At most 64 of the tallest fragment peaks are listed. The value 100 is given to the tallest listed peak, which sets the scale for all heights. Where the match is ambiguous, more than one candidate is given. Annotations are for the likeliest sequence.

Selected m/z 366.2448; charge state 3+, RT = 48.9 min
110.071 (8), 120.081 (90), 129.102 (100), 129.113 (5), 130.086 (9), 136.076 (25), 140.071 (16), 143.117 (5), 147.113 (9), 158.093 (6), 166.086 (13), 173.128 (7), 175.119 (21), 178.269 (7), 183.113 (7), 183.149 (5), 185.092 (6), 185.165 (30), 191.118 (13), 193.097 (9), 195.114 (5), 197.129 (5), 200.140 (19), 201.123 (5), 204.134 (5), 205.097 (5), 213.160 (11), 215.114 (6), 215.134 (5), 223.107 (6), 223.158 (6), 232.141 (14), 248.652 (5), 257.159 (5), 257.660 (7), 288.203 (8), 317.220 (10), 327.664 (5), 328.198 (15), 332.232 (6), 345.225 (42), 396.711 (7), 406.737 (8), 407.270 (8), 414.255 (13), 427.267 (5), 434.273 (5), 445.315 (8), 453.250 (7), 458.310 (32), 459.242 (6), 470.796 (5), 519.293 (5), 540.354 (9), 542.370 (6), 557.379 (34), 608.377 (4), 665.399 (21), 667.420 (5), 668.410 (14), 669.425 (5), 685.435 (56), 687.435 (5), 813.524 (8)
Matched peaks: 175.119: y1 +R, 232.141: y2 +G, 345.225: y3 +L, 458.310: y4 +L, 557.379: y5 +V, 685.435: y6 +Q, 813.524: y7 +K, 407.270: y7++, 213.160: b2 +IV, 540.354: b5 +AKQ, 158.093: y1-NH3, 215.114: y2-NH3, 328.198: y3-NH3, 668.410: y6-NH3, 434.273: y8-NH3++, 185.165: a2, 427.267: VAKQ internal, 129.113: R immonium
Match: IVAKQVLLGR
Chance of being right: 99%
Modifications: none
Theoretical neutral mass: 1095.7128 Da
Precursor error: -0.2 ppm
Share of listed intensity explained: 37%
Bond coverage: 8 of 9
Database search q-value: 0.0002
Protein's organism: Homo sapiens
Stretches of unproven order: I1-V2

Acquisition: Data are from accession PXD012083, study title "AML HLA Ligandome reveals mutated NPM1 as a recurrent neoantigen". Sample: Homo sapiens. Experimental condition: clinical group: acute myeloid leukemia; extract: HLA-bound peptides (immunoprecipitation). The peptides were not produced by a protease digestion step. Fragmentation was carried out by HCD.